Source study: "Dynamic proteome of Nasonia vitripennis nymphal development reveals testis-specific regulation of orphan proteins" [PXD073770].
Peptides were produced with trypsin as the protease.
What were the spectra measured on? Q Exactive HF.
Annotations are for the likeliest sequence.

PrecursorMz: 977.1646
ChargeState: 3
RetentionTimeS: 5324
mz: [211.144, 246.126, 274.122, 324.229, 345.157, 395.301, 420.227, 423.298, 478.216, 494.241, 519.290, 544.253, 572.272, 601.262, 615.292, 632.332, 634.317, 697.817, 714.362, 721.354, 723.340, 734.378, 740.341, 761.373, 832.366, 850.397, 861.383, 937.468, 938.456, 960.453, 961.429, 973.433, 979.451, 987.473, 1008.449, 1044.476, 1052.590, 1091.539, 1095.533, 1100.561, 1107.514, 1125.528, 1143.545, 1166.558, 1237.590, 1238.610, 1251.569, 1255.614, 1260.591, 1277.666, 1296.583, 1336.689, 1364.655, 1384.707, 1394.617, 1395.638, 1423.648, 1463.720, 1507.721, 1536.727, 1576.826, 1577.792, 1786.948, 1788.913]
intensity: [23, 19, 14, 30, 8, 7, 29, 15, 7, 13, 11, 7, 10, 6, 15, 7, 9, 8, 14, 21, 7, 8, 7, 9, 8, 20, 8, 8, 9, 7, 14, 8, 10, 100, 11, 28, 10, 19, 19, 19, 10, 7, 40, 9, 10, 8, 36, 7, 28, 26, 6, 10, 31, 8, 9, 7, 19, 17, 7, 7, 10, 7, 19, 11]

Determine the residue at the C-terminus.
K, lysine.

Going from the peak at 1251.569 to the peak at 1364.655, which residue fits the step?
gap=113.086; residue=leucine or isoleucine (L/I); residue mass=113.084

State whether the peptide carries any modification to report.
Yes. Modification(s): carbamidomethylation on C1, carbamidomethylation on C18 and carbamidomethylation on C25.

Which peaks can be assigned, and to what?
211.144 (int. PL), 246.126 (a2), 274.122 (b2), 324.229 (int. PLL), 345.157 (b3), 420.227 (y3), 423.298 (int. VPLL), 519.290 (y4), 544.253 (b5), 615.292 (b6), 634.317 (y5), 714.362 (b7), 721.354 (y6), 850.397 (y7), 960.453 (y8-H2O), 961.429 (y8-NH3), 973.433 (b10), 1044.476 (b11), 1091.539 (y9), 1125.528 (b12-H2O), 1143.545 (b12), 1251.569 (y10), 1364.655 (y11), 1463.720 (y12), 1786.948 (y15)

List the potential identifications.
C[Carbamidomethyl]LAQAAVDSGAVPLLVLC[Carbamidomethyl]LQESDVC[Carbamidomethyl]LK
Assignment confidence: near certain, 99%

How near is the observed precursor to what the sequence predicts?
The calculated value is m/z 977.1659, and the resulting error is -1.3 ppm.